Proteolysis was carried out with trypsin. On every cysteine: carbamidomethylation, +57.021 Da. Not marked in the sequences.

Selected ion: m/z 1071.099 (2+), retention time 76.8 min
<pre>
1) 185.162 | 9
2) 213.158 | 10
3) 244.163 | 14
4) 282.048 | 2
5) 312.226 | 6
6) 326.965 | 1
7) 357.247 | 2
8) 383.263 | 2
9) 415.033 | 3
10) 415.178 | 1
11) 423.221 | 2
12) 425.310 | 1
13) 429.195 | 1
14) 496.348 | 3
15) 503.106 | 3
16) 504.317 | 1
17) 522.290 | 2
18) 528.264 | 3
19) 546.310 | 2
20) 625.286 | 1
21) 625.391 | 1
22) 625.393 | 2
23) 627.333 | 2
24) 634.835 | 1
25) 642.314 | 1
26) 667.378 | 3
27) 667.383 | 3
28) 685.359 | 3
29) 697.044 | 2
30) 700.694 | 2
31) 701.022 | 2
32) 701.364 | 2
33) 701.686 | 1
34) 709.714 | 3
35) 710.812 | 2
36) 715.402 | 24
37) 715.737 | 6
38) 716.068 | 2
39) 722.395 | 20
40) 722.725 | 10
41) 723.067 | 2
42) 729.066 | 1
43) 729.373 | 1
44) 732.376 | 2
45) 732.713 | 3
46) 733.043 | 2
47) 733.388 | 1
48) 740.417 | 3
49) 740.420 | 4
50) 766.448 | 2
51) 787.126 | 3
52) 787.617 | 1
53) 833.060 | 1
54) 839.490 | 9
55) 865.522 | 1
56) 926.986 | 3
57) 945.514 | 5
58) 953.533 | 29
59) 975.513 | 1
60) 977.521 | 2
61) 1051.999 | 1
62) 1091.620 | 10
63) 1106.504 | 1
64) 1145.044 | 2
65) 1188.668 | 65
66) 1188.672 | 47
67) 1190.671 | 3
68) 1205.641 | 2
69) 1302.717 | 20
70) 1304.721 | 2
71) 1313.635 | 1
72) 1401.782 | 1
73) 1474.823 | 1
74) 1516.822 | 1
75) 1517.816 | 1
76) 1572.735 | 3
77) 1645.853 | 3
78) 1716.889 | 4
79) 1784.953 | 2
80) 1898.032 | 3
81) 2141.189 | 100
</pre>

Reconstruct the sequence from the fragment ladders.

Converting the precursor at m/z 1071.099 (2+) to neutral mass gives 2140.183 Da.

y series read C-terminus first; origin at water plus a proton (19.018):
y2 244.163: +225.145 = a gap, perhaps K + P
y3 357.247: +113.084 = L/I
y4 504.317: +147.070 = F
y5 667.383: +163.066 = Y
y6 766.448: +99.065 = V
y7 865.522: +99.074 = V
y9 1091.620: +226.098 = a gap, perhaps E + P
y10 1188.668: +97.048 = P
y11 1302.717: +114.049 = N
y12 1401.782: +99.065 = V
y13 1516.822: +115.040 = D
y14 1645.853: +129.031 = E
y15 1716.889: +71.036 = A
Delta mass, final y ion to intact peptide (MH+): 424.30 = an unresolved gap

b ladder, starting at 1.007 for a proton, read from the N-terminus:
b2 213.158: +212.151 = a gap, perhaps L/I + V
b3 312.226: +99.068 = V
b4 425.310: +113.084 = L/I
b5 496.348: +71.038 = A
b6 625.391: +129.043 = E
b7 740.420: +115.029 = D
b8 839.490: +99.070 = V
b9 953.533: +114.043 = N
b? 1474.823: +521.290 = an unresolved gap
b? 1784.953: +310.130 = a gap, perhaps F + Y
b? 1898.032: +113.079 = L/I
From the final b ion to the full peptide (MH+, water subtracted): 225.15 = a gap, perhaps K + P

Result: [212.151 Da]VLAEDVNP[226.098 Da]VVYFL[225.145 Da], incomplete where a mass is shown. Mass does not tell L from I, so L stands for either.

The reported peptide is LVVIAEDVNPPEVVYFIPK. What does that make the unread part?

The gap of 212.151 is LV, calculated 212.152.
The gap of 226.098 is PE, calculated 226.095.
The gap of 225.145 is PK, calculated 225.148.
Its calculated mass is 2140.182 Da, and the precursor gives 2140.183.

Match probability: 0.99
Labelled peaks:
mz,ion
244.163,y2 +PK
357.247,y3 +I
504.317,y4 +F
667.383,y5 +Y
766.448,y6 +V
865.522,y7 +V
1091.620,y9 +PE
546.310,y9++
1188.668,y10 +P
1302.717,y11 +N
1401.782,y12 +V
1516.822,y13 +D
1645.853,y14 +E
1716.889,y15 +A
213.158,b2 +LV
312.226,b3 +V
425.310,b4 +I
496.348,b5 +A
625.391,b6 +E
740.420,b7 +D
839.490,b8 +V
953.533,b9 +N
1474.823,b14
1784.953,b16 +YF
1898.032,b17 +I
977.521,y8-NH3
722.395,b7-H2O
185.162,a2
2141.189,precursor
383.263,int VVIA
423.221,int PPEV
522.290,int PPEVV
685.359,int PPEVVY
1517.816,y13 isotope